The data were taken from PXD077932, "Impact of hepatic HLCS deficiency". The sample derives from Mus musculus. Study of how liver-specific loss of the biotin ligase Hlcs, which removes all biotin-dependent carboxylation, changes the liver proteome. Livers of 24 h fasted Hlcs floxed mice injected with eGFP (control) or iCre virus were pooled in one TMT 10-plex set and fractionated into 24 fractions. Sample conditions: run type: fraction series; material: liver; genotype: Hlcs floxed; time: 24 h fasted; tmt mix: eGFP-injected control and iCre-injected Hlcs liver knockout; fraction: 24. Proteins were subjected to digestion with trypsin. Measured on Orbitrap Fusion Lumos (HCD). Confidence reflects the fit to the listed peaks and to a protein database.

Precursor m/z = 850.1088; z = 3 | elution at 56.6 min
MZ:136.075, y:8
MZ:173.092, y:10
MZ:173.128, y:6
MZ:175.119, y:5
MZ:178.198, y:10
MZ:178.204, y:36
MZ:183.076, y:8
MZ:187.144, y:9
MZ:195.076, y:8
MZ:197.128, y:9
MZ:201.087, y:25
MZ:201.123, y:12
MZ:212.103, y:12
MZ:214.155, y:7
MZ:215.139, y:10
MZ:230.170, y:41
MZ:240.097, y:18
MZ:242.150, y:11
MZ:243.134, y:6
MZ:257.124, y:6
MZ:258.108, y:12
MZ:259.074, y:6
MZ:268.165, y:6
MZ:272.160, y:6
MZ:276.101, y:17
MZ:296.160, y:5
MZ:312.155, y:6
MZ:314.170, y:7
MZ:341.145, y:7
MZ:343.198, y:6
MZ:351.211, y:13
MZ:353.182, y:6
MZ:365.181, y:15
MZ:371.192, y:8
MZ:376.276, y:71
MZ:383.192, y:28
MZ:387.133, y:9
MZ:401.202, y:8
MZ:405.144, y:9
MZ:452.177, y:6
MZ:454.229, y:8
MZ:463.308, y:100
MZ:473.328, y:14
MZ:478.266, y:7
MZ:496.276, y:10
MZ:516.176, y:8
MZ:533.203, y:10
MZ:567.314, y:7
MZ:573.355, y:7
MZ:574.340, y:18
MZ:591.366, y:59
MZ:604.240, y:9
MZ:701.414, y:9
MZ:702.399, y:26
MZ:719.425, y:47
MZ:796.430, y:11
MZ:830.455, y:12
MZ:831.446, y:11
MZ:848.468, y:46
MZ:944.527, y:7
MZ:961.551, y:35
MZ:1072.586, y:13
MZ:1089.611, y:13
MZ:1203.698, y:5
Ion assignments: {"376.276": "y1 +K(+229.16)", "463.308": "y2 +S", "591.366": "y3 +Q", "719.425": "y4 +Q", "848.468": "y5 +E", "961.551": "y6 +L", "1089.611": "y7 +Q", "201.087": "b2 +EA", "314.170": "b3 +L", "401.202": "b4 +S", "573.355": "y3-H2O", "574.340": "y3-NH3", "701.414": "y4-H2O", "702.399": "y4-NH3", "351.211": "y4-H2O(2+)", "830.455": "y5-H2O", "831.446": "y5-NH3", "944.527": "y6-NH3", "1072.586": "y7-NH3", "183.076": "b2-H2O", "296.160": "b3-H2O", "383.192": "b4-H2O", "496.276": "b5-H2O", "567.314": "b6-H2O", "173.092": "a2", "173.128": "LS-CO internal", "187.144": "TL-CO internal", "197.128": "TL-H2O internal", "201.123": "LS internal", "214.155": "LQ-CO internal", "215.139": "TL internal", "240.097": "QE-H2O internal", "242.150": "LQ internal", "243.134": "LE internal", "257.124": "QQ internal", "258.108": "QE internal", "272.160": "ALS internal", "276.101": "QM(+15.99) internal", "343.198": "QTL internal", "353.182": "QLE-H2O internal", "371.192": "QLE internal", "387.133": "M(+15.99)QE-H2O internal", "405.144": "M(+15.99)QE internal", "533.203": "QM(+15.99)QE internal", "230.170": "intact tag"}
Possible identities:
1. EALSLAQM(+15.99)QEQTLQLEQQSK(+229.16) (99%)
Modifications: oxidation on M8 and a TMT 6/10/11-plex tag on K20 | Molecular formula: C104[13C]4H183N28[15N]O39S | Calculated mass: 2547.3053 Da | Cleavages seen: 10 of 19 | Stretches of unproven order: E1-A2, L5-L13